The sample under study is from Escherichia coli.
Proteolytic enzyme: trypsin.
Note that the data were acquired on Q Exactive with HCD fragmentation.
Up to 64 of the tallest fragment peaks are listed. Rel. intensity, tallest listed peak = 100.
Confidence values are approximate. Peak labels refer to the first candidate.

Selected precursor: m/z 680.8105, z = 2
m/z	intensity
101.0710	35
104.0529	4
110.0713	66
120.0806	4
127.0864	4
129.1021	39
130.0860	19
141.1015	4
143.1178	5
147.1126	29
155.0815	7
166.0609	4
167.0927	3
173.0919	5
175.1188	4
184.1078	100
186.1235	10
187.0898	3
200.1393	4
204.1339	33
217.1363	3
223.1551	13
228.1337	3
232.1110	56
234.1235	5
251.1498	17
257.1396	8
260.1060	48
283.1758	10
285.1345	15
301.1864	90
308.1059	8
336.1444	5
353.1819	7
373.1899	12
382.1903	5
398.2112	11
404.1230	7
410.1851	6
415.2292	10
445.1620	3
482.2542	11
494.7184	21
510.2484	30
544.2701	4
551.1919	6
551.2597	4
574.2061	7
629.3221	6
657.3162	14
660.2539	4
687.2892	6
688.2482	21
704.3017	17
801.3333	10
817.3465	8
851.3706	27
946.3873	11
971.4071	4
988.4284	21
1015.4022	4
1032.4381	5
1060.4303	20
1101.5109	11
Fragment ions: 147.1126 -> y1; 204.1339 -> y2; 301.1864 -> y3; 415.2292 -> y4; 544.2701 -> y5; 704.3017 -> y6; 851.3706 -> y7; 988.4284 -> y8; 494.7184 -> y8^2; 1101.5109 -> y9; 551.2597 -> y9^2; 260.1060 -> b2; 373.1899 -> b3; 510.2484 -> b4; 657.3162 -> b5; 817.3465 -> b6; 946.3873 -> b7; 1060.4303 -> b8; 129.1021 -> y1-18; 130.0860 -> y1-17; 186.1235 -> y2-18; 283.1758 -> y3-18; 971.4071 -> y8-17; 101.0710 -> a1; 232.1110 -> a2; 482.2542 -> a4; 629.3221 -> a5; 1032.4381 -> a8; 127.0864 -> internal PG-28; 155.0815 -> internal PG; 223.1551 -> internal LH-28; 251.1498 -> internal LH; 257.1396 -> internal HF-28; 285.1345 -> internal HF; 308.1059 -> internal FC(+57.02); 382.1903 -> internal MLH; 404.1230 -> internal C(+57.02)EN; 445.1620 -> internal HFC(+57.02); 551.1919 -> internal FC(+57.02)EN; 574.2061 -> internal HFC(+57.02)E; 104.0529 -> imm. M; 110.0713 -> imm. H; 120.0806 -> imm. F
Plausible peptides:
1. (+57.02)-AMLHFC(+57.02)ENPGK | 0.70